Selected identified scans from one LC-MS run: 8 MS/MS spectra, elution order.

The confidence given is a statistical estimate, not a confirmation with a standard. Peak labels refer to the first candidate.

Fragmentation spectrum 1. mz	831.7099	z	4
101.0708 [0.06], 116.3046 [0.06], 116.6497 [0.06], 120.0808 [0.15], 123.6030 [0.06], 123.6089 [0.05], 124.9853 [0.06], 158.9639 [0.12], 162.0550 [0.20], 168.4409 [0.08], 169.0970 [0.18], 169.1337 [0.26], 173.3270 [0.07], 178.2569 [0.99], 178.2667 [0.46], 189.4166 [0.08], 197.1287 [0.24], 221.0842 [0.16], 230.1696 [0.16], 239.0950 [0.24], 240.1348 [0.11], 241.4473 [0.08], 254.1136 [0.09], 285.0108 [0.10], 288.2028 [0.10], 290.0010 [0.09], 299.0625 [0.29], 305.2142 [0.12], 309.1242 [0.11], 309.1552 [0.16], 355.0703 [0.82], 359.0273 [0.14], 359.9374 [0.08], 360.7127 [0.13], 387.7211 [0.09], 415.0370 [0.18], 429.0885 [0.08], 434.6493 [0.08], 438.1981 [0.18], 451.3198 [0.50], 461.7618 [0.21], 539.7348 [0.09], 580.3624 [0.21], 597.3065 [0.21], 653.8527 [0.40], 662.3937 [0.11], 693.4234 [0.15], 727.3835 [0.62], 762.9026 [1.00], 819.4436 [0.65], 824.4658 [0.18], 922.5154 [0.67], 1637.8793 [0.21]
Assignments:
451.3198: y1+ +K(tmtpro)
580.3624: y2+ +E
922.5154: y6+
461.7618: y6++
662.3937: b4+
597.3065: b9++
653.8527: b10++ +L
727.3835: b11++ +F
762.9026: b12++ +A
1637.8793: b13+ +L
819.4436: b13++
360.7127: y4-H2O++
169.0970: int PA
169.1337: int PV-CO
197.1287: int PV
240.1348: int PAA
120.0808: F immonium
305.2142: intact tag
Candidate: (tmtpro)-RGSGSVDETLFALPAASEPVIPSSAEK(tmtpro)
Probability correct: 0.90
Calculated mass: 3322.7906 Da

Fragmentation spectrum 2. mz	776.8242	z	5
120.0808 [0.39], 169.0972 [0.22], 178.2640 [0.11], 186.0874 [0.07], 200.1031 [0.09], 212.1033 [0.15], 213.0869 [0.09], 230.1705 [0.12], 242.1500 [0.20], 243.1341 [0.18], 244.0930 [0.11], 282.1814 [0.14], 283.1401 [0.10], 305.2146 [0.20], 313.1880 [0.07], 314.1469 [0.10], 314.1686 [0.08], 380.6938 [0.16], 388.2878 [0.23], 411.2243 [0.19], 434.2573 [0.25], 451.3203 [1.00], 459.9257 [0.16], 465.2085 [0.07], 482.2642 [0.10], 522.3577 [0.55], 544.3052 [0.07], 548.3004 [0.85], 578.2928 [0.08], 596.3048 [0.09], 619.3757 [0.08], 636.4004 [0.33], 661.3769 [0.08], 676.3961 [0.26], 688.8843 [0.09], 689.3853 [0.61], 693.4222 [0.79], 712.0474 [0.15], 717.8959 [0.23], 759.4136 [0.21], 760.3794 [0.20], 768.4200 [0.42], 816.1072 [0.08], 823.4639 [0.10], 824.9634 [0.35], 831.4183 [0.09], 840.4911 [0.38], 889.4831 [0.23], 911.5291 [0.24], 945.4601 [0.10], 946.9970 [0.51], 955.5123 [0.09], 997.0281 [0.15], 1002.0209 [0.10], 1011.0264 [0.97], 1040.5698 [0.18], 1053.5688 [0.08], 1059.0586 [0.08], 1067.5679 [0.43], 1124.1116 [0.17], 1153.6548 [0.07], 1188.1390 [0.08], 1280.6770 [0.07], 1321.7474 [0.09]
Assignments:
451.3203: y1+ +K(tmtpro)
522.3577: y2+ +A
636.4004: y3+ +N
693.4222: y4+ +G
840.4911: y5+ +F
911.5291: y6+ +A
1040.5698: y7+ +E
1153.6548: y8+ +L
1321.7474: y10+ +PA
661.3769: y10++
434.2573: b1+ +(tmtpro)-E
548.3004: b2+ +N
619.3757: y3-NH3+
676.3961: y4-NH3+
823.4639: y5-NH3+
759.4136: b9-NH3++
1002.0209: b13-NH3++
169.0972: int PA
186.0874: int NA
200.1031: int QA
212.1033: int NP
242.1500: int QI
243.1341: int LE
244.0930: int DQ
282.1814: int PAL
283.1401: int PNA
313.1880: int IQA
314.1469: int QAN
314.1686: int ALE
411.2243: int PALE
482.2642: int PALEA
120.0808: F immonium
305.2146: intact tag
Candidate: (tmtpro)-ENPNANK(tmtpro)GTLEDQIIQANPALEAFGNAK(tmtpro)
Probability correct: 0.90
Calculated mass: 3879.0948 Da

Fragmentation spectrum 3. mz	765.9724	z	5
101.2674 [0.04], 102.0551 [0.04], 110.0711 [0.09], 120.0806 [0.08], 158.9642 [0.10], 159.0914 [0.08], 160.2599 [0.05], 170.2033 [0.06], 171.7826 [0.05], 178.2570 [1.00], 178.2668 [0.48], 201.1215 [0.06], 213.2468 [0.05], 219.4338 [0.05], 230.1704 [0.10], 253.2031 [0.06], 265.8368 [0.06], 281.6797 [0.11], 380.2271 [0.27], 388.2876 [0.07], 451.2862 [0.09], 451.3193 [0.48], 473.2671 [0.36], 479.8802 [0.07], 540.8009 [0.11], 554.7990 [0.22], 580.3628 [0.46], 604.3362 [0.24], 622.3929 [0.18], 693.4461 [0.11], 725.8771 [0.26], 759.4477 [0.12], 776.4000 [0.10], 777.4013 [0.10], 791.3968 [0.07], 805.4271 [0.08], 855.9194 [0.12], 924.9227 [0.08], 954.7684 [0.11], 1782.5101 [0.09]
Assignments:
451.3193: y1+ +K(tmtpro)
580.3628: y2+ +E
693.4461: y3+ +L
622.3929: b3+ +(tmtpro)-AFV
759.4477: b4+ +H
380.2271: b4++
473.2671: b5++ +W
554.7990: b6++ +Y
604.3362: b7++ +V
725.8771: b10++ +GEG
791.3968: b11++ +M
855.9194: b12++ +E
281.6797: y2-H2O++
102.0551: E immonium
110.0711: H immonium
120.0806: F immonium
159.0914: W immonium
Candidate: (tmtpro)-AFVHWYVGEGMEEGEFSEAREDMAALEK(tmtpro)
Probability correct: 0.90
Calculated mass: 3824.8311 Da

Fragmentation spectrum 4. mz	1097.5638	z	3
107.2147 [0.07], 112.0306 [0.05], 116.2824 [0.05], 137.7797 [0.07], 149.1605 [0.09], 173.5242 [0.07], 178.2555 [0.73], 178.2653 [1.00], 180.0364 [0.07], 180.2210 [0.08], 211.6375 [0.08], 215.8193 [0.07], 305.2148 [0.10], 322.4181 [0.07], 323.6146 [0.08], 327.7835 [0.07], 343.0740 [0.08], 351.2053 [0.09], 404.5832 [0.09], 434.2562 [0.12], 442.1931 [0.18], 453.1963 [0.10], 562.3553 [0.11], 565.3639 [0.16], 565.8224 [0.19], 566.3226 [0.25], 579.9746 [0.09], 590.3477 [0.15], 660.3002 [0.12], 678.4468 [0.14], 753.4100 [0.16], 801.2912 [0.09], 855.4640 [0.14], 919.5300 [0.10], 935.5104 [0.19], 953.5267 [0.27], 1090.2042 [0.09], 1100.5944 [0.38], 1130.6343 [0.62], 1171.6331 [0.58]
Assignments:
565.3639: y2+ +NK(tmtpro)
678.4468: y3+ +L
1130.6343: y7+
565.8224: y7++
434.2562: b1+ +(tmtpro)-E
590.3477: b3+ +GV
753.4100: b4+ +Y
953.5267: b6+ +TV
1100.5944: b7+ +F
1171.6331: b8+ +A
935.5104: b6-H2O+
562.3553: a3+
442.1931: int PTNE
453.1963: int PPEE
660.3002: int PTNEAF
305.2148: intact tag
566.3226: y7++ iso1
Candidate: (tmtpro)-EGVYTVFAPTNEAFQAMPPEELNK(tmtpro)
Probability correct: 0.90
Calculated mass: 3289.6826 Da

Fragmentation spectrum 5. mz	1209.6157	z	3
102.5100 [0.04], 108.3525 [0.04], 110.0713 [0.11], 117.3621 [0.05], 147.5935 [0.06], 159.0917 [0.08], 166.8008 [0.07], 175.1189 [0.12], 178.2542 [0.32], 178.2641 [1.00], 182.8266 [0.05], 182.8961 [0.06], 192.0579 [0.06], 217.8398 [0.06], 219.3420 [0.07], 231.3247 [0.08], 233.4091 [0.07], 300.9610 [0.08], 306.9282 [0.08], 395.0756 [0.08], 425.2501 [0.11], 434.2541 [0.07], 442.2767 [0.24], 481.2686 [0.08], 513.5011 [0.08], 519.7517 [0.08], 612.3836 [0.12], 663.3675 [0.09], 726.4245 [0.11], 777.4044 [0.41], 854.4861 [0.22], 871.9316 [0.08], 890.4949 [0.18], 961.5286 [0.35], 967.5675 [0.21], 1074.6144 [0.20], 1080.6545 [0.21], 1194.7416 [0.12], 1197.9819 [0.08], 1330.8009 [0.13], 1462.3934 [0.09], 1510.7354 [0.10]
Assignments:
175.1189: y1+ +R
442.2767: y4+ +PAV
612.3836: y6+ +GL
726.4245: y7+ +N
854.4861: y8+ +Q
967.5675: y9+ +L
1080.6545: y10+ +L
1330.8009: y12+ +HL
434.2541: b1+ +(tmtpro)-E
663.3675: b4+ +TGA
777.4044: b5+ +N
890.4949: b6+ +L
961.5286: b7+ +A
1074.6144: b8+ +I
425.2501: y4-NH3+
110.0713: H immonium
159.0917: W immonium
Candidate: (tmtpro)-ETGANLAIC(cam)QWGFDDEANHLLLQNGLPAVR
Probability correct: 0.90
Calculated mass: 3625.8272 Da

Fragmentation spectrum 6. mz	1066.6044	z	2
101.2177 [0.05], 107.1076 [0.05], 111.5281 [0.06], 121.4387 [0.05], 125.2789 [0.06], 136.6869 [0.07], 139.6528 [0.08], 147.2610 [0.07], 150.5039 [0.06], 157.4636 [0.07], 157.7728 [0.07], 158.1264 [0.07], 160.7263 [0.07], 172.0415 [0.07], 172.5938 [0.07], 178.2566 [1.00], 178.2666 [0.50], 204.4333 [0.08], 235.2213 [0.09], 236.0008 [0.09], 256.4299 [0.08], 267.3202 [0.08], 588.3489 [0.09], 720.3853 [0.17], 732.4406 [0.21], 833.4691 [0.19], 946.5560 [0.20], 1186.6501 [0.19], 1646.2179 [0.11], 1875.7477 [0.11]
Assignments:
732.4406: y6+
1186.6501: y10+
720.3853: b4+
833.4691: b5+ +L
946.5560: b6+ +I
Candidate: (tmtpro)-ASQELIPIEDFITPVR
Probability correct: 0.90
Calculated mass: 2131.1850 Da

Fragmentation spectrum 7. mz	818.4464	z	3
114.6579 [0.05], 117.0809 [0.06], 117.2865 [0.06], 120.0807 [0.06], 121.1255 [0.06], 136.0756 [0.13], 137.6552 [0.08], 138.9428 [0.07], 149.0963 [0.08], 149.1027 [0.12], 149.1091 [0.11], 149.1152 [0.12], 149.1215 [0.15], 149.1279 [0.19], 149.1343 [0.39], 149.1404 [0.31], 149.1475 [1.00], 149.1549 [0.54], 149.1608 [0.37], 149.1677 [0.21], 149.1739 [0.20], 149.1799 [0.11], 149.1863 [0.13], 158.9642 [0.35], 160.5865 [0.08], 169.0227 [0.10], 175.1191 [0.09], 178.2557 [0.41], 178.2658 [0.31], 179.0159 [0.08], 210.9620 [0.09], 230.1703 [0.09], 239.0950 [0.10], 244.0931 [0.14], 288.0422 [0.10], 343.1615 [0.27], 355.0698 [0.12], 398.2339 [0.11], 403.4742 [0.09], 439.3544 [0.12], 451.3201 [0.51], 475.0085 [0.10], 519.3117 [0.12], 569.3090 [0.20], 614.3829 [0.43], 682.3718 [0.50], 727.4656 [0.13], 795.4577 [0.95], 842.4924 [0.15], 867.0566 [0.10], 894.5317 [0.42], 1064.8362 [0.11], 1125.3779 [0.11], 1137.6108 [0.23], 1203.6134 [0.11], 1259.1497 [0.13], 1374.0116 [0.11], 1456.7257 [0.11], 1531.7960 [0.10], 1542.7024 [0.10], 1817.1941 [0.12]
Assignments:
451.3201: y1+ +K(tmtpro)
614.3829: y2+ +Y
727.4656: y3+ +L
842.4924: y4+ +D
1203.6134: y7+ +MET
519.3117: b2+ +(tmtpro)-DV
682.3718: b3+ +Y
795.4577: b4+ +I
894.5317: b5+ +V
1137.6108: b7+ +QD
343.1615: int VQD
136.0756: Y immonium
Candidate: (tmtpro)-DVYIVQDLMETDLYK(tmtpro)
Probability correct: 0.99
Calculated mass: 2452.3057 Da

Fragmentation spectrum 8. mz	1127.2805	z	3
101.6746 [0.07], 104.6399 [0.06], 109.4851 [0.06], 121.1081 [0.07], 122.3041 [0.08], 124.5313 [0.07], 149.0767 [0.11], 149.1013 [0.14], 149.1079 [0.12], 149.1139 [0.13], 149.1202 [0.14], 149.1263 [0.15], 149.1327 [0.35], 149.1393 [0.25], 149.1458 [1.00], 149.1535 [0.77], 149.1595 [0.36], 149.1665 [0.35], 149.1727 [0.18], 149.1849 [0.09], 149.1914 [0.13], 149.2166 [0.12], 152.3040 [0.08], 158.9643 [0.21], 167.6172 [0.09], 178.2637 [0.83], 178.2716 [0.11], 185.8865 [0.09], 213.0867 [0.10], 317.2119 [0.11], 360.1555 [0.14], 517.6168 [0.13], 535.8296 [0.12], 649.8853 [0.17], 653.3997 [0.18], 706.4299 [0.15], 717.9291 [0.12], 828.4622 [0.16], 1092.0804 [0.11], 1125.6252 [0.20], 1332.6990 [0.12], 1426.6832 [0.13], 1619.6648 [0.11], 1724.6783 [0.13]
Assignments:
653.3997: y3+ +MAK(tmtpro)
1125.6252: y7+
535.8296: b4++
649.8853: b6++ +ID
706.4299: b7++ +I
828.4622: b9++ +ED
Candidate: (tmtpro)-AFK(tmtpro)DIDIEDLEELDPDFIMAK(tmtpro)
Probability correct: 0.90
Calculated mass: 3378.8090 Da

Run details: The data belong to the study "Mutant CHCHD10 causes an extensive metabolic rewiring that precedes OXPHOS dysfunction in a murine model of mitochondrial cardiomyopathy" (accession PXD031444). Sample species: Mus musculus. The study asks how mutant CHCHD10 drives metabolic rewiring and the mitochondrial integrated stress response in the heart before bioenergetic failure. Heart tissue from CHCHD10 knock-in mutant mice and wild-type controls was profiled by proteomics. Cleaved with trypsin. MS/MS on Orbitrap Fusion Lumos, fragmentation by HCD.